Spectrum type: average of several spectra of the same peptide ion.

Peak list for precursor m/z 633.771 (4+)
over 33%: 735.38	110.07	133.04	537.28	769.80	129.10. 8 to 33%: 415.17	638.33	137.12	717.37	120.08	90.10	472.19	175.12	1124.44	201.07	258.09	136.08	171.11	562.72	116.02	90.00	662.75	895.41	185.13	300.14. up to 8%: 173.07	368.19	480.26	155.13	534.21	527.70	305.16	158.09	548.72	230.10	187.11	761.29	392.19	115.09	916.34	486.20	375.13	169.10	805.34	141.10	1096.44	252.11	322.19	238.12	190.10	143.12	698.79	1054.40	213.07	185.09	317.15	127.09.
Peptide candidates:
1. KSC(cam)QHC(cam)DHAPCVDVC(cam)PTGASFR (confident)
Cleavages seen: 11 of 21 | Protein match: Protein NrfC (nrfC, P0AAK7)
Peak labels: 110.07 -> immonium H | 120.08 -> immonium F | 133.04 -> immonium C(cam) | 141.10 -> internal-AP-CO | 158.09 -> y1-NH3 | 169.10 -> internal-AP | 173.07 -> internal-PC-CO | 175.12 -> y1 | 201.07 -> internal-PC | 230.10 -> internal-C(cam)P-CO | 258.09 -> internal-C(cam)P | 300.14 -> internal-PCV | 305.16 -> y2-NH3 | 317.15 -> internal-TGAS | 322.19 -> y2 | 368.19 -> y7++ | 375.13 -> internal-DVC(cam) | 392.19 -> y3-NH3 | 415.17 -> internal-PCVD | 472.19 -> internal-DVC(cam)P | 480.26 -> y4 | 537.28 -> y5 | 562.72 -> b9++ | 638.33 -> y6 | 662.75 -> b11++ | 717.37 -> y7-H2O | 735.38 -> y7 | 761.29 -> b13-NH3++ | 769.80 -> b13++ | 895.41 -> y8 | 916.34 -> b7 | 1096.44 -> a9 | 1124.44 -> b9

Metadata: The sample comes from Escherichia coli. Fragmented using HCD.